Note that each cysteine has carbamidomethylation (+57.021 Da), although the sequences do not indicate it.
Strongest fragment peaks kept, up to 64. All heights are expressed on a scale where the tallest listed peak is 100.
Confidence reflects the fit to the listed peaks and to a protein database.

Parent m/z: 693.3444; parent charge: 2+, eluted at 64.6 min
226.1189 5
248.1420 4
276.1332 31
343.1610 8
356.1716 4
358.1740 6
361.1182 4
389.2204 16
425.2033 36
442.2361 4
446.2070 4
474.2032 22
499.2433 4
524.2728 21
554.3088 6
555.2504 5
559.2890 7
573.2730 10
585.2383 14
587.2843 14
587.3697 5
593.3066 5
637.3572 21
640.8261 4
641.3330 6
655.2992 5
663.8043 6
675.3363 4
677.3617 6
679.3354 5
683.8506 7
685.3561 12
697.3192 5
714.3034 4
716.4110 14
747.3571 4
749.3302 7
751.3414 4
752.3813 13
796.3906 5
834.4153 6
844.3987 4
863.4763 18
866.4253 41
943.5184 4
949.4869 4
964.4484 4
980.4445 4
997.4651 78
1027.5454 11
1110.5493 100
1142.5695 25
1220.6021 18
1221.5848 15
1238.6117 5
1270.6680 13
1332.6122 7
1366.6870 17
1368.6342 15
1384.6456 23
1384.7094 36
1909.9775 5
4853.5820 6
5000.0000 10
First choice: FQIMNDLVYDK, 99%
Elemental formula: C63H96N14O19S; Error: +3.3 ppm; Matched intensity: 52%; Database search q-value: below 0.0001
What each peak is: y3 (425.2033), y4 (524.2728), y5 (637.3572), y6 (752.3813), y7 (866.4253), y8 (997.4651), y8^2 (499.2433), y9 (1110.5493), y10 (1238.6117), b2 (276.1332), b3 (389.2204), b6 (749.3302), y8-NH3 (980.4445), y10-H2O (1220.6021), b7-H2O (844.3987), a2 (248.1420), int NDL (343.1610), int MND (361.1182), int IMND (474.2032)
Probably co-isolated: NKDYFELWIR [z=2] - b3 (358.1740), y4 (587.3697), y5 (716.4110), y6 (863.4763)

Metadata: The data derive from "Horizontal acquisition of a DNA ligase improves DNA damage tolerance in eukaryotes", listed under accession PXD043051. Sample: Adineta vaga. Experimental condition: material: whole animal soluble protein extract. For digestion, trypsin was used. These spectra were measured on timsTOF Pro.